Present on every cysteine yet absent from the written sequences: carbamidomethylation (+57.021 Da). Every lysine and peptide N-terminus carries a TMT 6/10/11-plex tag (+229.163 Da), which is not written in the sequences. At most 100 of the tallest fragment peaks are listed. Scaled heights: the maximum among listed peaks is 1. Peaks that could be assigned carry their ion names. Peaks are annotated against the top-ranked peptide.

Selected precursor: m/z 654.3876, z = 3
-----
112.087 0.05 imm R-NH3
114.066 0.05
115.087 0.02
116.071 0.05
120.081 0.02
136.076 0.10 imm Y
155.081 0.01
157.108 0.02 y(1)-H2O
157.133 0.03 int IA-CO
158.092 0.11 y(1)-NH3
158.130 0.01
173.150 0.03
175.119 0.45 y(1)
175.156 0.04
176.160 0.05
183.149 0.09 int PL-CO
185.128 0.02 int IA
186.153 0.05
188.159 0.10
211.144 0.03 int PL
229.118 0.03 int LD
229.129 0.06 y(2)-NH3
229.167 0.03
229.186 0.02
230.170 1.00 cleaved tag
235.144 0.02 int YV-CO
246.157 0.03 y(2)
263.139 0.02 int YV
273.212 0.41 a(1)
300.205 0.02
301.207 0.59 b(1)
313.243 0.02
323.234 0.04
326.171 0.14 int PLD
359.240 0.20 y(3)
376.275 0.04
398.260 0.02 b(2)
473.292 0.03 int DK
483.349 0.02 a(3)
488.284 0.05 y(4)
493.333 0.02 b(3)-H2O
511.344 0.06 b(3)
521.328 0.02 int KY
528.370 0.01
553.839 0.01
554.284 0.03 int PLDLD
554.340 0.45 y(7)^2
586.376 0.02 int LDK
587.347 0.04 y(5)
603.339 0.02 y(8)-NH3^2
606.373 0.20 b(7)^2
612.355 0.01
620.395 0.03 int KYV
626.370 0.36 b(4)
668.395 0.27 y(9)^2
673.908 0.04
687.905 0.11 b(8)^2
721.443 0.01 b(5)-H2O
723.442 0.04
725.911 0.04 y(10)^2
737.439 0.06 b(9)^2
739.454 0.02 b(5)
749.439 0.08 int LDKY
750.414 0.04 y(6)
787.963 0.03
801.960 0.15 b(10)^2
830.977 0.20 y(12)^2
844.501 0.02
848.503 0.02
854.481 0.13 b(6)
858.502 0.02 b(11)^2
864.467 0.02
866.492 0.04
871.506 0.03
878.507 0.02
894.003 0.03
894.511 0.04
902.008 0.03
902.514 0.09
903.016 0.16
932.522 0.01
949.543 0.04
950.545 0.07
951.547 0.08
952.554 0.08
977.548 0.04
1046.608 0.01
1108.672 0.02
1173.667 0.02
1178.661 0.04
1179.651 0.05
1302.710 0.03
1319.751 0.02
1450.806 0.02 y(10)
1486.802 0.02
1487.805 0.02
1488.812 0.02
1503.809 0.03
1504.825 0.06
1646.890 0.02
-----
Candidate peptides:
1) APLDLDKYVEIAR 99%
PTMs: only the fixed ones
Molecular formula: C84[13C]8H151N19[15N]2O25
Mass error: +0.5 ppm
Intensity explained: 76%
Bonds covered: 12 of 12
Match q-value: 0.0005
Source protein: Serine/threonine-protein phosphatase 6 catalytic subunit (Ppp6c, Q9CQR6)
Protein's organism: Mus musculus
Precursor neutral mass: 1960.141 Da
Order taken from the database: none

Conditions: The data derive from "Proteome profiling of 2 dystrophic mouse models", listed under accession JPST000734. Source organism: Mus musculus. Recorded for this sample: strain: C57BL/6 background; material: tibialis anterior muscle; health: mixed: healthy and Duchenne muscular dystrophy models; multiplexed genotypes: wild type, mdx, mdx52 (3 mice each); fraction: IEF fraction 52. Peptides were generated by digestion with trypsin. Mass spectrometer: Q Exactive. Fragmentation method: HCD.